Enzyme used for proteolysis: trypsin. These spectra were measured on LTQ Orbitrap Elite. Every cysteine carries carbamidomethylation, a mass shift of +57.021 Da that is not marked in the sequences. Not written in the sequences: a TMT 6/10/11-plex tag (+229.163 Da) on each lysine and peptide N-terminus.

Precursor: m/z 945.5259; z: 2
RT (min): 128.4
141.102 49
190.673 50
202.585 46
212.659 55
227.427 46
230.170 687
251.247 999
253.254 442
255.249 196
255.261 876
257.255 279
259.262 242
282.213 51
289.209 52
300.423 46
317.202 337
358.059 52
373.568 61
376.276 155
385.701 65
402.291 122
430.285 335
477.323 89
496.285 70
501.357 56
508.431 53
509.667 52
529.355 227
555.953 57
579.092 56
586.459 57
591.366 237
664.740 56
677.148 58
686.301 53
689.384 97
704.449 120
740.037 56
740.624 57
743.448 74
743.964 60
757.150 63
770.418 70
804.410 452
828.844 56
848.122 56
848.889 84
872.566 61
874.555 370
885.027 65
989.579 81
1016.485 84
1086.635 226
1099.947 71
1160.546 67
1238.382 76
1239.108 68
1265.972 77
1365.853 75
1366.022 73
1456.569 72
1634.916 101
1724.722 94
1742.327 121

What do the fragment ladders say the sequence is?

The neutral mass calculated from the precursor m/z 945.5259 and charge 2+ is 1889.037 Da.

The y-ion series, read from the C-terminus, with a start of 19.018 (water plus a proton):
y1 376.276: +357.258 = K(+229.16)
y2 477.323: +101.047 = T
y3 591.366: +114.043 = N
y4 704.449: +113.083 = L/I
y6 874.555: +170.106 = maybe A + V, or G + L/I; order not shown
y7 989.579: +115.024 = maybe D
y8 1086.635: +97.056 = P
MH+ minus the last y ion: 803.41 = an unread stretch

The b ladder begins at 1.007 (a proton) and is read from the N-terminus:
b1 317.202: +316.195 = S with the terminal +229.16
b2 430.285: +113.083 = L/I
b3 529.355: +99.070 = V
b4 689.384: +160.029 = C(+57.02)
b5 804.410: +115.026 = D
b7 1016.485: +212.075 = maybe D + P; order not shown

Sequence with mass gaps: SLVCDP[gap 115.024][gap 170.106]LNTK. L stands for leucine or isoleucine, which have the same mass.

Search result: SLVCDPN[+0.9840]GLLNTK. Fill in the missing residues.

N[+0.9840] weighs 115.027, for the gap of 115.024.
GL weighs 170.106, for the gap of 170.106.
Total: 1889.033 Da calculated, 1889.037 Da from the precursor.

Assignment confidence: 99%
Peak identities:
230.170	intact tag
804.410	b5
874.555	y6
317.202	b1
430.285	b2
591.366	y3
529.355	b3
1086.635	y8
376.276	y1
402.291	a2
704.449	y4
689.384	b4
477.323	y2
1016.485	b7
989.579	y7
501.357	a3
289.209	a1